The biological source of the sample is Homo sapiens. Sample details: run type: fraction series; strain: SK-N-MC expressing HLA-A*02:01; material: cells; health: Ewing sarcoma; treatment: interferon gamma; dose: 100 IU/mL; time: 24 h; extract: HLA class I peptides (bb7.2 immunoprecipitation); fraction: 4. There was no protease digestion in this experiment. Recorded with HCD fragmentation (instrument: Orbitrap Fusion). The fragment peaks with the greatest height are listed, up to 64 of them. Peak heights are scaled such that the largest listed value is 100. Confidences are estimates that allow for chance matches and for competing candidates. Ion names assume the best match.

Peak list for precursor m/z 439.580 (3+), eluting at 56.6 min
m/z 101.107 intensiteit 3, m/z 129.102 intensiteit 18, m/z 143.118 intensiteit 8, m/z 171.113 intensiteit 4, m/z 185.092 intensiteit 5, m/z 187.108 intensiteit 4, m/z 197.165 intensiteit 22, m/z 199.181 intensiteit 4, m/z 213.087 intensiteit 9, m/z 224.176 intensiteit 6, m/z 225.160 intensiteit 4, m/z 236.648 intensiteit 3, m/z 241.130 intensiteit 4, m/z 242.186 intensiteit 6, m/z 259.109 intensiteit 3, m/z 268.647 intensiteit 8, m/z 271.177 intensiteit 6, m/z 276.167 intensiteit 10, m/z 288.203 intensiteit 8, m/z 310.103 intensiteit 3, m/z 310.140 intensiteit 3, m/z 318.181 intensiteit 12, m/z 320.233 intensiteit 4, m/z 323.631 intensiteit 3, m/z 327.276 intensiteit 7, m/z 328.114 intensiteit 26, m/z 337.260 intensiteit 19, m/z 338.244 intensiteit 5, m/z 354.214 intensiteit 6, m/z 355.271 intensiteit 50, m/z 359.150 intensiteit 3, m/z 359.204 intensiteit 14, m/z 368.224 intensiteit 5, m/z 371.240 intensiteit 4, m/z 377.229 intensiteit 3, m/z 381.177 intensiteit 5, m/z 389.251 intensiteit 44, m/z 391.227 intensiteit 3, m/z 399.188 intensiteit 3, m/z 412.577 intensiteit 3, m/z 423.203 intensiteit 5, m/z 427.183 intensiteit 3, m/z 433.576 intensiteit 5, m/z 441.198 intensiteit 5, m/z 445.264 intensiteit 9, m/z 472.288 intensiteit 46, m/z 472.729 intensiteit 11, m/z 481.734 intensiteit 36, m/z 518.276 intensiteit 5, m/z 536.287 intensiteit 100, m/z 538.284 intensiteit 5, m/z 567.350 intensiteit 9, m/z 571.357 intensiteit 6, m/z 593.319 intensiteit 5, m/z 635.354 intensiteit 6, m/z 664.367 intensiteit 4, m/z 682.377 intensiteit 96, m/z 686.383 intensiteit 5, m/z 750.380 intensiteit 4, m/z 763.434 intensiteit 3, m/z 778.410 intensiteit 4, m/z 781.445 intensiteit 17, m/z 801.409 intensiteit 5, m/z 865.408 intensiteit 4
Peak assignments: 288.203 -> y2, 389.251 -> y3, 536.287 -> y4, 268.647 -> y4^2+, 635.354 -> y5, 318.181 -> y5^2+, 750.380 -> y6, 865.408 -> y7, 481.734 -> y8^2+, 242.186 -> b2, 355.271 -> b3, 567.350 -> b5, 682.377 -> b6, 781.445 -> b7, 391.227 -> b7^2+, 593.319 -> b10^2+, 271.177 -> y2-NH3, 371.240 -> y3-H2O, 472.288 -> y4-CH4SO, 518.276 -> y4-H2O, 236.648 -> y4-CH4SO^2+, 571.357 -> y5-CH4SO, 686.383 -> y6-CH4SO, 801.409 -> y7-CH4SO, 472.729 -> y8-H2O^2+, 224.176 -> b2-H2O, 225.160 -> b2-NH3, 337.260 -> b3-H2O, 338.244 -> b3-NH3, 664.367 -> b6-H2O, 763.434 -> b7-H2O, 101.107 -> a1, 327.276 -> a3, 433.576 -> precursor-H2O^3+, 185.092 -> internal PD-CO, 213.087 -> internal PD, 328.114 -> internal PDD, 427.183 -> internal PDDV, 441.198 -> internal IPDD
Plausible peptides:
1. KLIPDDVM[Oxidation]TRL: secure
Modifications: oxidation on M8
Calculated mass: 1315.7170 Da